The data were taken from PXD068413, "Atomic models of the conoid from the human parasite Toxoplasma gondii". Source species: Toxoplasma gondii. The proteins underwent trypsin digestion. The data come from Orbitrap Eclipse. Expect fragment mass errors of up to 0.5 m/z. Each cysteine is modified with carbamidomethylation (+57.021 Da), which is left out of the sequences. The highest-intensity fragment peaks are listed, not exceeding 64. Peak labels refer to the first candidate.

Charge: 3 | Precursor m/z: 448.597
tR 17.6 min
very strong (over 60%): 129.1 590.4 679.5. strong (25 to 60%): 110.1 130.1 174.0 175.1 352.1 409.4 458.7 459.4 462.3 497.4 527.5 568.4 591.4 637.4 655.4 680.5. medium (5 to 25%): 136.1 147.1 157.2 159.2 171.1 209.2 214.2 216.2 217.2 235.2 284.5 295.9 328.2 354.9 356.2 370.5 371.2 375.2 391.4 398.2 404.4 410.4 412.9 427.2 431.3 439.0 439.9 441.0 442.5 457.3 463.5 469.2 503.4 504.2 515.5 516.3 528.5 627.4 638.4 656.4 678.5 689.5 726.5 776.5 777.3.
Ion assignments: y1 at 147.1; y4 at 503.4; y5 at 590.4; y5 2+ at 295.9; y6 at 689.5; y7 at 776.5; b2 at 214.2; b4 at 398.2; b5 at 497.4; b6 at 568.4; b7 at 655.4; b7 2+ at 328.2; y1-H2O at 129.1; y5 isotope at 591.4; y7 isotope at 777.3
Peptide call: GRPSVASVSSLRK
Assignment confidence: 0.99
Chemical formula: C56H102N20O18 | Theoretical neutral mass: 1342.7681 Da | From protein: Uncharacterized protein (TGME49_263200, S8GMF3) | Location: 713-725 | Protein's organism: Toxoplasma gondii | Measured neutral mass: 1342.769 Da | Residues whose order the peaks leave open: G1-R2, P3-S4, S10-R12